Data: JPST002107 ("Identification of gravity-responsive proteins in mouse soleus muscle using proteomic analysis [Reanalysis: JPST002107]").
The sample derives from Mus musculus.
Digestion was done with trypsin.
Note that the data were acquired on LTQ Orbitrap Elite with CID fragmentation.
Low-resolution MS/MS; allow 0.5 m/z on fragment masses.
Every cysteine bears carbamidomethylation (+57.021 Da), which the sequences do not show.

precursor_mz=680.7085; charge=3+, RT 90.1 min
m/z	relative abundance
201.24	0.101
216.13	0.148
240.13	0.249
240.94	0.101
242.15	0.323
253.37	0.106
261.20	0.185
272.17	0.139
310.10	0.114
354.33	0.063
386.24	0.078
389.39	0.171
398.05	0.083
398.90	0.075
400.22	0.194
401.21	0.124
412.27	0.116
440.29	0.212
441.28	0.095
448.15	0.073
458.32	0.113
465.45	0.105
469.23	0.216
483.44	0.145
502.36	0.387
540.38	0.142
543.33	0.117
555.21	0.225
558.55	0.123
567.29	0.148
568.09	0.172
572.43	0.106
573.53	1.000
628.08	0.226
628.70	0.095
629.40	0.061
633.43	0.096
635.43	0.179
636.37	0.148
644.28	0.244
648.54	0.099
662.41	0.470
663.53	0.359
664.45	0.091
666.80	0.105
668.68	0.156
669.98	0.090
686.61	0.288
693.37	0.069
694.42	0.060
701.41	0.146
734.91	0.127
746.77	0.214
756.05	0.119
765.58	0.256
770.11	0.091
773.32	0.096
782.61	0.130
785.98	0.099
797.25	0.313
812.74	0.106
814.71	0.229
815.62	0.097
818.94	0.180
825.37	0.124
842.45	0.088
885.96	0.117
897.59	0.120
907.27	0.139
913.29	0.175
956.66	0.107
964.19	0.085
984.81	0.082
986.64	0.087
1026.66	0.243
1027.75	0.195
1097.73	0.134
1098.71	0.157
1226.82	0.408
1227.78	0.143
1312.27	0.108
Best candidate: [+43.0058]-DLQLRLDEAEQLALKGGK
Match confidence: 0.75
Neutral mass: 2039.104 Da
What each peak is: 261.20 is y3, 272.17 is b2, 389.39 is y4, 400.22 is b3, 458.32 is y13^3, 502.36 is y5, 572.43 is y11^2, 573.53 is y6, 686.61 is y7 or y13^2, 765.58 is b6-NH3, 770.11 is b13^2, 782.61 is b6, 814.71 is y8, 815.62 is y8 13C, 897.59 is b7, 1026.66 is b8, 1027.75 is b8 13C, 1097.73 is b9, 1226.82 is b10, 1227.78 is b10 13C